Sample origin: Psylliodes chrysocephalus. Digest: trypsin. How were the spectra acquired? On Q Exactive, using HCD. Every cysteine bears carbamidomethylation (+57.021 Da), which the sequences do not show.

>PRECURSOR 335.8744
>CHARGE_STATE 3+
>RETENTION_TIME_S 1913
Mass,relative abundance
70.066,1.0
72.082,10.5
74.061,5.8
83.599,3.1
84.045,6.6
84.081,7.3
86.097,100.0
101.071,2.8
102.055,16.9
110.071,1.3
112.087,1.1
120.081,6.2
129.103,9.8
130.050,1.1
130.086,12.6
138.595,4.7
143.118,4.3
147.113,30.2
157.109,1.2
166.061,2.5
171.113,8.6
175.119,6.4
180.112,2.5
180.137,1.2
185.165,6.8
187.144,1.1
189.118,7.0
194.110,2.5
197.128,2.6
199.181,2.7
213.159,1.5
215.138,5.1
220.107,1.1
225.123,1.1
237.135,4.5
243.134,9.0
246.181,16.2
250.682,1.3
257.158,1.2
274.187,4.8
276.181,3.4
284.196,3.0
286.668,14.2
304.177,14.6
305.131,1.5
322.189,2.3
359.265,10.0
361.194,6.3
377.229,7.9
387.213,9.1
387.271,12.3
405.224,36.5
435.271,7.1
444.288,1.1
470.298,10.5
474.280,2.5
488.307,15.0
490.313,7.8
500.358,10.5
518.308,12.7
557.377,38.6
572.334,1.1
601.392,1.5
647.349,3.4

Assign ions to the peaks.
y1 +K (147.113) | y1^2 (74.061) | y2 +V (246.181) | y3 +L (359.265) | y3^2 (180.137) | y4 +E (488.307) | y5 +L (601.392) | b2 +RF (304.177) | b3 +T (405.224) | b4 +L (518.308) | b5 +E (647.349) | y1-H2O (129.103) | y1-NH3 (130.086) | y4-H2O (470.298) | b3-H2O (387.213) | b3-H2O^2 (194.110) | a2 (276.181) | a3 (377.229) | a4 (490.313) | int(LV-CO) (185.165) | int(TL-CO) (187.144) | int(TL-H2O) (197.128) | int(LV) (213.159) | int(TL) (215.138) | int(LE-H2O) (225.123) | int(LE) (243.134) | imm(V) (72.082) | imm(E-H2O) (84.045) | imm(K-NH3) (84.081) | imm(L/I) (86.097) | imm(E) (102.055) | imm(R-NH3) (112.087) | imm(F) (120.081)

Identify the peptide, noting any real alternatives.
RFTLELVK (high)